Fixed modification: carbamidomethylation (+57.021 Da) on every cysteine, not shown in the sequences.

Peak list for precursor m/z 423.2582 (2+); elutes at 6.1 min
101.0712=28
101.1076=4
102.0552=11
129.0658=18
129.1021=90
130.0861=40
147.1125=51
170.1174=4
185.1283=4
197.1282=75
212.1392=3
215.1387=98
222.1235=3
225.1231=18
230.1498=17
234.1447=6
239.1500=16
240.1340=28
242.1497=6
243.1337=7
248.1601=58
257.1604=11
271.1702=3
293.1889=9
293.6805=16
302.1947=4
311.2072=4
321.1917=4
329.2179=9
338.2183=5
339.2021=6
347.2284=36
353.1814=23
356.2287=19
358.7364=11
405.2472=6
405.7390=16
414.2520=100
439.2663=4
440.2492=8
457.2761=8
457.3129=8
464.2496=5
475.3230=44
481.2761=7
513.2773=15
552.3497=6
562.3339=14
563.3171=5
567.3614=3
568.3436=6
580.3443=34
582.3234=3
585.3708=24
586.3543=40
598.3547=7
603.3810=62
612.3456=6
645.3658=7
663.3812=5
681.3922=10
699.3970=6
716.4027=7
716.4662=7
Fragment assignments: y1 (147.1125) | y2 (248.1601) | y3 (347.2284) | y4 (475.3230) | y5 (603.3810) | y5 2+ (302.1947) | y6 (716.4662) | y6 2+ (358.7364) | b2 (243.1337) | b5 (598.3547) | b6 (699.3970) | y1-H2O (129.1021) | y1-NH3 (130.0861) | y2-H2O (230.1498) | y3-H2O (329.2179) | y4-H2O (457.3129) | y5-H2O (585.3708) | y5-NH3 (586.3543) | y5-H2O 2+ (293.1889) | y5-NH3 2+ (293.6805) | b2-H2O (225.1231) | b3-H2O (353.1814) | b4-H2O (481.2761) | b5-H2O (580.3443) | b6-H2O (681.3922) | a1 (102.0552) | a2 (215.1387) | precursor-H2O 2+ (414.2520) | internal-IQ (242.1497) | internal-QK (257.1604) | internal-QKV (356.2287) | internal-QKVT (457.2761) | imm Q (101.0712) | imm K (101.1076)
Assignment: EIQKVTK 99%
Theoretical neutral mass: 844.5018 Da
Error: +0.0 ppm
Intensity explained: 76%
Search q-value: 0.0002

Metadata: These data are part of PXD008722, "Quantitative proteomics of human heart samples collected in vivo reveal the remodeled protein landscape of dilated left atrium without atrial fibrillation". Sample origin: Homo sapiens. Conditions of this sample: material: right atrium biopsy; clinical group: mitral valve regurgitation; fraction: 11. The protease here was trypsin. MS2 spectra: HCD, acquired on Q Exactive.